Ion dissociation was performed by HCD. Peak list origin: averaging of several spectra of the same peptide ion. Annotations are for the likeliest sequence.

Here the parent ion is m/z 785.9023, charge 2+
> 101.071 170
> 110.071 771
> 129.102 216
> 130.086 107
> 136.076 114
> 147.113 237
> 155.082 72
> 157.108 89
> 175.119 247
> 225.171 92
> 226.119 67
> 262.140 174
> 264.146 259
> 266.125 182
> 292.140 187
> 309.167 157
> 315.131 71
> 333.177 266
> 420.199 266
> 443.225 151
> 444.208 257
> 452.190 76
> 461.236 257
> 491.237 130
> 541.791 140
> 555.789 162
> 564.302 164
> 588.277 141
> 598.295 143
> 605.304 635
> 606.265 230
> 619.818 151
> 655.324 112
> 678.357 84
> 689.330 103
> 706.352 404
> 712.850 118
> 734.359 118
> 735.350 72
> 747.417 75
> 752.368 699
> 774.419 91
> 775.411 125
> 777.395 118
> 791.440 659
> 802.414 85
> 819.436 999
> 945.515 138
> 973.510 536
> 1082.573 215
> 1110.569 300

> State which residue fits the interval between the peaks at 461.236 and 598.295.
The separation is 137.059, consistent with histidine (H) at residue mass 137.059.

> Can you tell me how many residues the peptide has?
Residues: 14.

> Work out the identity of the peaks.
147.11: y1, 262.14: y2, 333.18: y3, 461.24: y4, 598.30: y5, 752.37: y7, 605.30: b5, 706.35: b6, 819.44: b7, 973.51: b9, 1110.57: b10, 555.79: b10^2, 619.82: b11^2, 712.85: b13^2, 129.10: y1-H2O, 130.09: y1-NH3, 443.23: y4-H2O, 444.21: y4-NH3, 734.36: y7-H2O, 588.28: b5-NH3, 689.33: b6-NH3, 802.41: b7-NH3, 678.36: a6, 791.44: a7, 945.52: a9, 1082.57: a10, 777.40: p-NH3^2, 155.08: internal PG, 266.13: internal HQ, 292.14: internal PGH, 315.13: internal QAD, 420.20: internal PGHQ, 452.19: internal HQAD, 491.24: internal PGHQA, 606.27: internal PGHQAD, 101.07: imm. Q, 110.07: imm. H, 136.08: imm. Y

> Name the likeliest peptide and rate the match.
RIYGDTIPGHQADK, probability 0.99

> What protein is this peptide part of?
Succinate-semialdehyde dehydrogenase [NADP(+)] GabD (gabD, P25526), residues 125 to 138.

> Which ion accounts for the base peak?
The peak at m/z 819.436 belongs to b7, i.e. the first 7 residues (RIYGDTI), charge 1+.